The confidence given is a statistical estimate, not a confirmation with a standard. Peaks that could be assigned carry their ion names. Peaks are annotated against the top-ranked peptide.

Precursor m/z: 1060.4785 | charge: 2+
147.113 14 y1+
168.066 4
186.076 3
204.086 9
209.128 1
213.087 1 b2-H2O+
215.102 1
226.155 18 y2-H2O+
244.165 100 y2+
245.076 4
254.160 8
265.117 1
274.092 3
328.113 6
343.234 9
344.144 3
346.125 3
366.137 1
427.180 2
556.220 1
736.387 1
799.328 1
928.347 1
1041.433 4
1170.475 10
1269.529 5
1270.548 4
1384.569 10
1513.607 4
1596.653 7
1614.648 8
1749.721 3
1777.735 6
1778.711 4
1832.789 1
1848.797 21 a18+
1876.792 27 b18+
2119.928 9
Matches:
1. ETVPSMETGDLC[Carbamidomethyl]ADTAPTPK (0.60)
2. something unlisted (0.40)
Precursor neutral mass: 2118.942 Da

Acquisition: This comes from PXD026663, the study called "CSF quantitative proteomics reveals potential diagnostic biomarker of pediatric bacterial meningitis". Derived from Homo sapiens. Recorded for this sample: material: cerebrospinal fluid. Digestion: trypsin. The instrument used was Q Exactive. Multiply charged fragments may be listed at their singly charged m/z, since the data were charge-deconvoluted.